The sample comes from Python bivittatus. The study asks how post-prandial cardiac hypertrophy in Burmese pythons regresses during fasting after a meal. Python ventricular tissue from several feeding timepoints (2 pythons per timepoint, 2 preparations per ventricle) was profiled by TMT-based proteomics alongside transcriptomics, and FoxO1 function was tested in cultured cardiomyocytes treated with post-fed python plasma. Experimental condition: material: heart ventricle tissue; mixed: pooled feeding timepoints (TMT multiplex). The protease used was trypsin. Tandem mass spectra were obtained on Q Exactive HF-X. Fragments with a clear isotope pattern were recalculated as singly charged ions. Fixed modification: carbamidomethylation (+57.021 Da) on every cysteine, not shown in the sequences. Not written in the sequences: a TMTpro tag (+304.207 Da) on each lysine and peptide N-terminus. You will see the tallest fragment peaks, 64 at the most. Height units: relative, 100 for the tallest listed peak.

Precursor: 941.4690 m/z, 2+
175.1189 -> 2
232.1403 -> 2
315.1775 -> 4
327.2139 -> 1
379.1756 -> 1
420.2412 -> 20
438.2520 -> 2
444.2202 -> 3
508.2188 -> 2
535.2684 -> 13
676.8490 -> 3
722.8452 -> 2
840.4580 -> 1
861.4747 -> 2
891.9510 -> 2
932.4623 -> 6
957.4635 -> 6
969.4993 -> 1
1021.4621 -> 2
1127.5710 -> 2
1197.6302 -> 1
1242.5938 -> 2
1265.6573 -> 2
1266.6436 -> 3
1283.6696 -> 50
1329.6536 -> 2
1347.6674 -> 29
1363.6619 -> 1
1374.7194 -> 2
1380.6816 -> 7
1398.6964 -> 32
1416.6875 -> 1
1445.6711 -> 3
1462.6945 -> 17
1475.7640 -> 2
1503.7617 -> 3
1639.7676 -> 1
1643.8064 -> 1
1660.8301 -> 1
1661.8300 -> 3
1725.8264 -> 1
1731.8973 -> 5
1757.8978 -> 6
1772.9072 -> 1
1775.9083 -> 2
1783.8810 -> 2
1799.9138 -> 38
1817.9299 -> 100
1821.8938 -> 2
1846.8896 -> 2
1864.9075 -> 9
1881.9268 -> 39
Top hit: DN[+0.9840]GIRPSSLEEM[+15.9949]GR
Confidence: 99%
Calculated monoisotopic mass: 1880.9223 Da
Precursor mass error: +0.6 ppm
Share of listed intensity explained: 55%
Cleavages seen: 7 of 13
Species: Python bivittatus
Peak identities: 175.1189 (y1); 232.1403 (y2); 315.1775 (y3-CH4SO); 327.2139 (GIR internal); 379.1756 (y3); 420.2412 (b1); 444.2202 (y4-CH4SO); 508.2188 (y4); 535.2684 (b2); 722.8452 (y13-H2O(2+)); 861.4747 (b5); 932.4623 (p-H2O(2+)); 957.4635 (y9-CH4SO); 1021.4621 (y9); 1283.6696 (y12-CH4SO); 1329.6536 (y12-H2O); 1347.6674 (y12); 1374.7194 (b10); 1398.6964 (y13-CH4SO); 1445.6711 (y13-NH3); 1462.6945 (y13); 1475.7640 (a11); 1503.7617 (b11); 1881.9268 (p)